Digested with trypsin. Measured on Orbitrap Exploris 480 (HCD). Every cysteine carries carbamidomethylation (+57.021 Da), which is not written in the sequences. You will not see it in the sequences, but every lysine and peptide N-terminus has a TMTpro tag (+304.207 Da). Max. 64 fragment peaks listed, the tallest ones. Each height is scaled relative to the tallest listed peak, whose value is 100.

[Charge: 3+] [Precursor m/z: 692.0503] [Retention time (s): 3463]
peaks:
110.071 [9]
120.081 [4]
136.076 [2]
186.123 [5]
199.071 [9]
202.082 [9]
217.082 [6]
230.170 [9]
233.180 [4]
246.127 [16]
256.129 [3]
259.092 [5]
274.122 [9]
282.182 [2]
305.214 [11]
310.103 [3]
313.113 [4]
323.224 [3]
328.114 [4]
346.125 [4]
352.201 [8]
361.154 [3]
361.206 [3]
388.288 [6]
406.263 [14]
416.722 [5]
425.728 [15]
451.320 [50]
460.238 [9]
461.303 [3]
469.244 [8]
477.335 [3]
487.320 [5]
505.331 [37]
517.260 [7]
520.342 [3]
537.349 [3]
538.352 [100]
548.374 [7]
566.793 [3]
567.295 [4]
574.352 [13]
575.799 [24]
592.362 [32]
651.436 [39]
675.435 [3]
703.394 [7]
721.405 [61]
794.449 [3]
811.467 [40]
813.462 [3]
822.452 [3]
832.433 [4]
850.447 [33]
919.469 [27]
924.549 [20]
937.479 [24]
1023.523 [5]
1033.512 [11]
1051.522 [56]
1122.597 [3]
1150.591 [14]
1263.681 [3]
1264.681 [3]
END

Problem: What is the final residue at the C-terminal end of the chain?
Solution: K = lysine.

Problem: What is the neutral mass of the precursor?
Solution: 2073.129 Da, calculated as (m/z − 1.00728) × 3.

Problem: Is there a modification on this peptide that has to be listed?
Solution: Nope.

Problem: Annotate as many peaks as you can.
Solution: 451.32 -> y1 +K, 538.35 -> y2 +S, 651.44 -> y3 +L, 811.47 -> y4 +C, 924.55 -> y5 +L, 406.26 -> b1 +T, 505.33 -> b2 +V, 592.36 -> b3 +S, 721.41 -> b4 +E, 850.45 -> b5 +E, 937.48 -> b6 +S, 1051.52 -> b7 +N, 1150.59 -> b8 +V, 1263.68 -> b9 +L, 520.34 -> y2-H2O, 487.32 -> b2-H2O, 574.35 -> b3-H2O, 703.39 -> b4-H2O, 832.43 -> b5-H2O, 919.47 -> b6-H2O, 1033.51 -> b7-H2O, 477.34 -> a2, 822.45 -> a5, 1023.52 -> a7, 1122.60 -> a8, 199.07 -> int SE-H2O, 202.08 -> int SN, 217.08 -> int SE, 246.13 -> int LC-CO, 259.09 -> int EE, 274.12 -> int LC, 328.11 -> int SEE-H2O, 346.13 -> int SEE, 361.15 -> int CLS, 305.21 -> whole tag, 1264.68 -> b9 13C

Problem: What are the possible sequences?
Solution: TVSEESNVLCLSK
Reliability: confident

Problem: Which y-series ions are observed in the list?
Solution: y1, y2, y3, y4 and y5.

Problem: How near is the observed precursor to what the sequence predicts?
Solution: Calc. m/z 692.0497, error +0.9 ppm.

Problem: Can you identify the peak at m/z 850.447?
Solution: m/z 850.447 is labelled b5, which refers to the first 5 residues (TVSEE), charge 1+.